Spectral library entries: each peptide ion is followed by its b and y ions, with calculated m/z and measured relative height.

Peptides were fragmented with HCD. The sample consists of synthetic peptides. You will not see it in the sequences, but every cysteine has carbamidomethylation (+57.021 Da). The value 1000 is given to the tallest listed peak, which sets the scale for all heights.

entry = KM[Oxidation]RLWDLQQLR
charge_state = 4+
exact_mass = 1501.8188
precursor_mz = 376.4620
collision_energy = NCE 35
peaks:
1. 175.119 : 1000 <y_1>
2. 273.165 : 26 <b_4 2+>
3. 288.203 : 671 <y_2>
4. 366.205 : 46 <b_5 2+>
5. 416.262 : 338 <y_3>
6. 423.718 : 559 <b_6 2+>
7. 480.260 : 91 <b_7 2+>
8. 544.320 : 38 <y_4>
9. 608.319 : 33 <b_9 2+>
10. 731.402 : 23 <b_5>
11. 846.429 : 26 <b_6>

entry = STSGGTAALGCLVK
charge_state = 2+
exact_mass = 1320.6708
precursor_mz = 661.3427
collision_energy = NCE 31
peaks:
1. 147.113 : 451 <y_1>
2. 189.087 : 571 <b_2>
3. 246.181 : 202 <y_2>
4. 333.140 : 47 <b_4>
5. 359.265 : 132 <y_3>
6. 390.162 : 52 <b_5>
7. 416.241 : 19 <y_8 2+>
8. 466.765 : 22 <y_9 2+>
9. 491.210 : 38 <b_6>
10. 495.276 : 18 <y_10 2+>
11. 519.296 : 130 <y_4>
12. 562.247 : 23 <b_7>
13. 567.303 : 45 <y_12 2+>
14. 576.317 : 964 <y_5>
15. 689.401 : 805 <y_6>
16. 760.439 : 1000 <y_7>
17. 831.476 : 849 <y_8>
18. 932.523 : 362 <y_9>
19. 989.545 : 375 <y_10>
20. 1046.566 : 527 <y_11>
21. 1133.598 : 694 <y_12>

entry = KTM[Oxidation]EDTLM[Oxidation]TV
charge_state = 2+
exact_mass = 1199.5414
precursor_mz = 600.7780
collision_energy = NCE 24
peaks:
1. 118.086 : 50 <y_1>
2. 219.134 : 797 <y_2>
3. 230.150 : 15 <b_2>
4. 366.169 : 219 <y_3>
5. 377.185 : 33 <b_3>
6. 418.197 : 70 <b_7 2+>
7. 479.253 : 28 <y_4>
8. 491.715 : 530 <b_8 2+>
9. 506.228 : 47 <b_4>
10. 542.238 : 411 <b_9 2+>
11. 621.255 : 65 <b_5>
12. 695.328 : 12 <y_6>
13. 722.303 : 113 <b_6>
14. 835.387 : 766 <b_7>
15. 971.406 : 12 <y_8>
16. 982.422 : 1000 <b_8>
17. 1083.470 : 106 <b_9>

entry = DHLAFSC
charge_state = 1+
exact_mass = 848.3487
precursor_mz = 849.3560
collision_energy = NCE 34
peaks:
1. 179.048 : 60 <y_1>
2. 253.093 : 1000 <b_2>
3. 266.081 : 86 <y_2>
4. 366.177 : 801 <b_3>
5. 413.149 : 25 <y_3>
6. 437.214 : 403 <b_4>
7. 484.186 : 5 <y_4>
8. 584.283 : 79 <b_5>
9. 597.270 : 10 <y_5>
10. 671.315 : 20 <b_6>
11. 734.329 : 10 <y_6>

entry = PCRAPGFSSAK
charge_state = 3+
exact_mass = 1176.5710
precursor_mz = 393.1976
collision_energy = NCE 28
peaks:
1. 147.113 : 328 <y_1>
2. 218.150 : 57 <y_2>
3. 243.118 : 53 <b_4 2+>
4. 320.155 : 70 <b_6 2+>
5. 347.182 : 73 <y_7 2+>
6. 392.214 : 124 <y_4>
7. 393.689 : 336 <b_7 2+>
8. 437.205 : 109 <b_8 2+>
9. 460.751 : 88 <y_9 2+>
10. 480.721 : 79 <b_9 2+>
11. 485.229 : 105 <b_4>
12. 539.282 : 88 <y_5>
13. 540.766 : 1000 <y_10 2+>
14. 639.303 : 107 <b_6>
15. 693.357 : 114 <y_7>
16. 786.372 : 71 <b_7>

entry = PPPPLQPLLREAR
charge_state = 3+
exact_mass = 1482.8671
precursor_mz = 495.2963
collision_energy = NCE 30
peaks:
1. 175.119 : 42 <y_1>
2. 195.113 : 74 <b_2>
3. 246.156 : 88 <y_2>
4. 427.764 : 23 <y_7 2+>
5. 491.793 : 23 <y_8 2+>
6. 548.335 : 48 <y_9 2+>
7. 596.862 : 489 <y_10 2+>
8. 619.866 : 14 <b_11 2+>
9. 645.388 : 1000 <y_11 2+>
10. 693.914 : 348 <y_12 2+>
11. 854.521 : 7 <y_7>

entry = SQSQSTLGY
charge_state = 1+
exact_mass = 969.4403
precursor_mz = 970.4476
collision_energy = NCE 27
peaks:
1. 216.098 : 1000 <b_2>
2. 239.103 : 51 <y_2>
3. 303.130 : 414 <b_3>
4. 352.187 : 116 <y_3>
5. 431.188 : 500 <b_4>
6. 453.234 : 116 <y_4>
7. 518.221 : 425 <b_5>
8. 540.266 : 138 <y_5>
9. 619.268 : 325 <b_6>
10. 668.325 : 208 <y_6>
11. 732.352 : 496 <b_7>
12. 755.357 : 191 <y_7>
13. 789.374 : 204 <b_8>

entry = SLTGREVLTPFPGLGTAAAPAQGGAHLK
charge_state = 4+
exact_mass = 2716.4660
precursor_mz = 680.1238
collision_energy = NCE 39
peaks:
1. 147.113 : 223 <y_1>
2. 201.123 : 253 <b_2>
3. 260.197 : 110 <y_2>
4. 302.171 : 15 <b_3>
5. 397.256 : 240 <y_3>
6. 439.746 : 429 <y_9 2+>
7. 468.293 : 54 <y_4>
8. 475.264 : 51 <y_10 2+>
9. 479.272 : 257 <b_9 2+>
10. 506.279 : 53 <y_17 3+>
11. 515.294 : 129 <b_5>
12. 525.314 : 117 <y_5>
13. 527.798 : 63 <b_10 2+>
14. 546.301 : 34 <y_12 2+>
15. 582.336 : 452 <y_6>
16. 621.336 : 143 <y_20 3+>
17. 644.336 : 175 <b_6>
18. 710.389 : 203 <y_16 2+>
19. 710.394 : 203 <y_7>
20. 743.405 : 341 <b_7>
21. 758.915 : 207 <y_17 2+>
22. 763.422 : 30 <b_15 2+>
23. 781.432 : 257 <y_8>
24. 832.449 : 26 <y_18 2+>
25. 856.489 : 340 <b_8>
26. 878.484 : 1000 <y_9>
27. 949.521 : 239 <y_10>
28. 957.536 : 403 <b_9>
29. 1020.559 : 182 <y_11>
30. 1091.596 : 91 <y_12>
31. 1192.643 : 51 <y_13>
32. 1201.658 : 190 <b_11>
33. 1249.665 : 103 <y_14>

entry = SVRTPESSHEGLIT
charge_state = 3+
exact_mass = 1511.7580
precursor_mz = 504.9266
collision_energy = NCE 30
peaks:
1. 120.066 : 421 <y_1>
2. 187.108 : 132 <b_2>
3. 233.150 : 30 <y_2>
4. 271.158 : 8 <b_5 2+>
5. 335.680 : 12 <b_6 2+>
6. 343.209 : 9 <b_3>
7. 444.257 : 16 <b_4>
8. 491.241 : 90 <b_9 2+>
9. 541.309 : 23 <b_5>
10. 555.762 : 202 <b_10 2+>
11. 584.273 : 1000 <b_11 2+>
12. 640.815 : 956 <b_12 2+>
13. 670.352 : 31 <b_6>
14. 697.357 : 126 <b_13 2+>
15. 757.384 : 15 <b_7>
16. 844.416 : 33 <b_8>
17. 981.475 : 15 <b_9>

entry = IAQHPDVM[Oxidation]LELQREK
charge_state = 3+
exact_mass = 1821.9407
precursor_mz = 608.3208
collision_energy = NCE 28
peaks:
1. 147.113 : 110 <y_1>
2. 185.128 : 145 <b_2>
3. 313.187 : 86 <b_3>
4. 337.203 : 54 <y_5 2+>
5. 381.201 : 46 <b_7 2+>
6. 401.725 : 43 <y_6 2+>
7. 450.246 : 126 <b_4>
8. 454.718 : 170 <b_8 2+>
9. 458.267 : 37 <y_7 2+>
10. 531.784 : 30 <y_8 2+>
11. 560.315 : 92 <y_4>
12. 575.782 : 99 <b_10 2+>
13. 581.318 : 166 <y_9 2+>
14. 662.326 : 91 <b_6>
15. 673.399 : 259 <y_5>
16. 687.358 : 1000 <y_11 2+>
17. 755.888 : 548 <y_12 2+>
18. 761.394 : 120 <b_7>
19. 802.442 : 188 <y_6>
20. 819.917 : 166 <y_13 2+>
21. 838.925 : 52 <b_14 2+>
22. 855.436 : 203 <y_14 2+>
23. 908.429 : 118 <b_8>
24. 915.526 : 143 <y_7>
25. 1021.514 : 36 <b_9>
26. 1062.561 : 28 <y_8>
27. 1150.556 : 39 <b_10>

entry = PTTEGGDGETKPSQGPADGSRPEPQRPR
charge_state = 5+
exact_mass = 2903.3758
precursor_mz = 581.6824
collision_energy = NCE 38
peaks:
1. 175.119 : 119 <y_1>
2. 199.108 : 411 <b_2>
3. 272.172 : 143 <y_2>
4. 300.155 : 79 <b_3>
5. 327.196 : 559 <y_5 2+>
6. 393.883 : 558 <y_10 3+>
7. 429.198 : 75 <b_4>
8. 432.225 : 112 <y_11 3+>
9. 440.243 : 89 <y_7 2+>
10. 488.255 : 221 <y_13 3+>
11. 507.262 : 369 <y_14 3+>
12. 549.948 : 45 <y_15 3+>
13. 578.959 : 146 <y_16 3+>
14. 590.321 : 1000 <y_10 2+>
15. 611.310 : 437 <y_17 3+>
16. 647.834 : 298 <y_11 2+>
17. 653.384 : 155 <y_5>
18. 654.008 : 81 <y_18 3+>
19. 683.353 : 193 <y_12 2+>
20. 687.691 : 56 <y_19 3+>
21. 731.879 : 305 <y_13 2+>
22. 749.712 : 190 <y_21 3+>
23. 760.390 : 496 <y_14 2+>
24. 788.055 : 58 <y_22 3+>
25. 807.062 : 65 <y_23 3+>
26. 824.419 : 73 <y_15 2+>
27. 826.069 : 184 <y_24 3+>
28. 867.935 : 249 <y_16 2+>
29. 916.462 : 442 <y_17 2+>
30. 1073.475 : 76 <b_11>

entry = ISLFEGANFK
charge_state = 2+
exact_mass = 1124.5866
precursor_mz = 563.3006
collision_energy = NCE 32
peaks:
1. 147.113 : 85 <y_1>
2. 201.123 : 500 <b_2>
3. 294.181 : 99 <y_2>
4. 314.207 : 56 <b_3>
5. 406.701 : 54 <y_7 2+>
6. 408.224 : 180 <y_3>
7. 461.276 : 18 <b_4>
8. 463.243 : 23 <y_8 2+>
9. 479.261 : 55 <y_4>
10. 536.283 : 518 <y_5>
11. 665.325 : 714 <y_6>
12. 812.394 : 1000 <y_7>
13. 925.478 : 532 <y_8>
14. 1012.510 : 696 <y_9>

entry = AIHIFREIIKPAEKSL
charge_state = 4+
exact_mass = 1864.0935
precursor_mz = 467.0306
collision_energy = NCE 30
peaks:
1. 110.071 : 410 <immonium H>
2. 132.102 : 280 <y_1>
3. 185.128 : 165 <b_2>
4. 219.134 : 197 <y_2>
5. 322.187 : 334 <b_3>
6. 322.684 : 671 <y_6 2+>
7. 347.229 : 122 <y_3>
8. 369.724 : 35 <b_6 2+>
9. 386.732 : 66 <y_7 2+>
10. 434.245 : 139 <b_7 2+>
11. 435.271 : 47 <b_4>
12. 440.271 : 32 <b_11 3+>
13. 476.271 : 120 <y_4>
14. 477.617 : 88 <y_12 3+>
15. 490.787 : 178 <b_8 2+>
16. 515.312 : 271 <y_13 3+>
17. 547.309 : 236 <y_5>
18. 549.663 : 101 <b_14 3+>
19. 560.998 : 1000 <y_14 3+>
20. 578.674 : 42 <b_15 3+>
21. 598.693 : 31 <y_15 3+>
22. 611.377 : 34 <b_10 2+>
23. 644.361 : 494 <y_6>
24. 715.922 : 208 <y_12 2+>
25. 772.456 : 268 <y_7>
26. 772.464 : 268 <y_13 2+>
27. 867.484 : 63 <b_7>
28. 980.568 : 82 <b_8>
29. 1093.652 : 62 <b_9>

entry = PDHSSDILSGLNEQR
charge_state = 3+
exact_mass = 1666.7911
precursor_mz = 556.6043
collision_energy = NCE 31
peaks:
1. 175.119 : 89 <y_1>
2. 213.087 : 54 <b_2>
3. 273.635 : 24 <y_4 2+>
4. 303.178 : 143 <y_2>
5. 320.122 : 198 <b_6 2+>
6. 330.177 : 42 <y_5 2+>
7. 350.146 : 39 <b_3>
8. 376.664 : 115 <b_7 2+>
9. 402.204 : 94 <y_7 2+>
10. 432.220 : 113 <y_3>
11. 433.206 : 59 <b_8 2+>
12. 437.178 : 15 <b_4>
13. 458.746 : 33 <y_8 2+>
14. 476.722 : 42 <b_9 2+>
15. 505.233 : 31 <b_10 2+>
16. 546.263 : 575 <y_4>
17. 639.237 : 457 <b_6>
18. 659.347 : 176 <y_5>
19. 716.369 : 520 <y_6>
20. 752.321 : 829 <b_7>
21. 803.401 : 1000 <y_7>
22. 865.405 : 123 <b_8>
23. 916.485 : 88 <y_8>
24. 952.437 : 22 <b_9>
25. 1009.458 : 87 <b_10>